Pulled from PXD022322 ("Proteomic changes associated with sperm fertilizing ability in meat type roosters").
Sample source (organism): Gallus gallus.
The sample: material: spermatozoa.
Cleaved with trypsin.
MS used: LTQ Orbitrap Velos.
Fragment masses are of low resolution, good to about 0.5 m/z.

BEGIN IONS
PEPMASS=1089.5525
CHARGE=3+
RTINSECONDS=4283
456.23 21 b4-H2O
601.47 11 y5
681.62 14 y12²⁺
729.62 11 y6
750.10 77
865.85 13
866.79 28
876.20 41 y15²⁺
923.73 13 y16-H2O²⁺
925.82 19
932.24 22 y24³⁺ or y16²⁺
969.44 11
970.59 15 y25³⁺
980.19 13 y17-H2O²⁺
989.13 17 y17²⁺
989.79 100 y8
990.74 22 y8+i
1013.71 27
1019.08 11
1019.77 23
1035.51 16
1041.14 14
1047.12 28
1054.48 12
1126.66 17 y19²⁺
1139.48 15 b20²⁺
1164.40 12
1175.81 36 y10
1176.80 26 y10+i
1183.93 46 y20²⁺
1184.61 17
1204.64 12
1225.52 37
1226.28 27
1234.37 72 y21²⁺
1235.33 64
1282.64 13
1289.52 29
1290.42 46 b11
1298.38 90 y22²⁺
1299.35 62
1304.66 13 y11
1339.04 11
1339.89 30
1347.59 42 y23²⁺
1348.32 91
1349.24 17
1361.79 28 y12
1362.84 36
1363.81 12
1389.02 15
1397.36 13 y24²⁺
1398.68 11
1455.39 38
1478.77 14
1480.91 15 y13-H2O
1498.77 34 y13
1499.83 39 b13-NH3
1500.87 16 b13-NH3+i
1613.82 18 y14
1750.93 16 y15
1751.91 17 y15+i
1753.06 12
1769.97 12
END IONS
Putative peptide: ETQDVVKTNC[Carbamidomethyl]DLLHDHGEADFLKSILIR
How sure: 0.99
Competing matches: none in contention
Calculated monoisotopic mass: 3265.6401 Da
Precursor mass error: -1.4 ppm
Share of listed intensity explained: 51%
Bond coverage: 17 of 27
Observed mass: 3265.636 Da
Order taken from the database: E1-Q3, C10-D11, A19-D20, F21-L22, S24-R28